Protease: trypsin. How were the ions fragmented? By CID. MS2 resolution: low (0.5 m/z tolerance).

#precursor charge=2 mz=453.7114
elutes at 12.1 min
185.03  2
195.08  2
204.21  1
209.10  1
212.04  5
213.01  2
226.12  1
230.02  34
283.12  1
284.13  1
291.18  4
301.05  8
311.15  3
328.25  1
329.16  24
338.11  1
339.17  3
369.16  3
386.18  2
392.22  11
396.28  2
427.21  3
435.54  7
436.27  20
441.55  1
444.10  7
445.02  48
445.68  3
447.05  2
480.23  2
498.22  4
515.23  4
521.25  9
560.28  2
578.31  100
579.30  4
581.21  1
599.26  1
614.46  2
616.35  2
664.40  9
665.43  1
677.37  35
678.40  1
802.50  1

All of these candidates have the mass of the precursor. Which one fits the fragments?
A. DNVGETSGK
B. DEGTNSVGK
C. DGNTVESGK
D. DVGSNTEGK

A, which is DNVGETSGK.

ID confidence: 0.99
Ion assignments: 212.04 b2-H2O, 230.02 b2, 291.18 y3, 301.05 a3, 311.15 b3-H2O, 329.16 b3, 339.17 y7++, 369.16 b4-NH3, 386.18 b4, 392.22 y4, 396.28 y8++, 445.02 p-H2O++, 498.22 b5-NH3, 515.23 b5, 521.25 y5, 578.31 y6, 579.30 y6 13C, 677.37 y7, 678.40 y7 13C